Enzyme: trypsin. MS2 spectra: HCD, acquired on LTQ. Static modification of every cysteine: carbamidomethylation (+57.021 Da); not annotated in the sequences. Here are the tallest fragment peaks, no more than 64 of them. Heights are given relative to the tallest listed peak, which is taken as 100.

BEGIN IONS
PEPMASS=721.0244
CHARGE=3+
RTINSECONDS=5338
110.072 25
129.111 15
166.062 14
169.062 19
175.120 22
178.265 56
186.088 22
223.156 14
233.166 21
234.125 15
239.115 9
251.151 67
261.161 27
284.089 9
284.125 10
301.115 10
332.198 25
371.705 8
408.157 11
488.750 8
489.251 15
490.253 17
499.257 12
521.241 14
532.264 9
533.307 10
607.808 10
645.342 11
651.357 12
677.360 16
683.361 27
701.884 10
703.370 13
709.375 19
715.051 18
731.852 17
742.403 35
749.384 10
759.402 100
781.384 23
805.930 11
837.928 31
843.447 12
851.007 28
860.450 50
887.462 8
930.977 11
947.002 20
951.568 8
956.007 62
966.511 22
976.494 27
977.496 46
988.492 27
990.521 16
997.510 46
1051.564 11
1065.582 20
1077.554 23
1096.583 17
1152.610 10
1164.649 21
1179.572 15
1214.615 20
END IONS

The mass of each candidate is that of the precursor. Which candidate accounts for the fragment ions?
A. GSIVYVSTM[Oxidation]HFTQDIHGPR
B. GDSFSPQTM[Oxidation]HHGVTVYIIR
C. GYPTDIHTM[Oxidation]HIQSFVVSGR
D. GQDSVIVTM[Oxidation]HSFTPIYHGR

(D)

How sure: 0.99
Ions assigned: 742.403 = y6, 837.928 = y14^2, 988.492 = y17^2, 110.072 = H immonium, 1077.554 = y9, 781.384 = y13^2, 186.088 = b2, 175.120 = y1, 1214.615 = y10, 169.062 = b2-NH3, 731.852 = y12^2, 990.521 = y8, 843.447 = y7, 930.977 = y16^2, 805.930 = y14-CH4SO^2, 607.808 = y10^2, 301.115 = b3, 749.384 = y13-CH4SO^2, 284.089 = b3-NH3, 532.264 = y4, 371.705 = y6^2, 887.462 = y15^2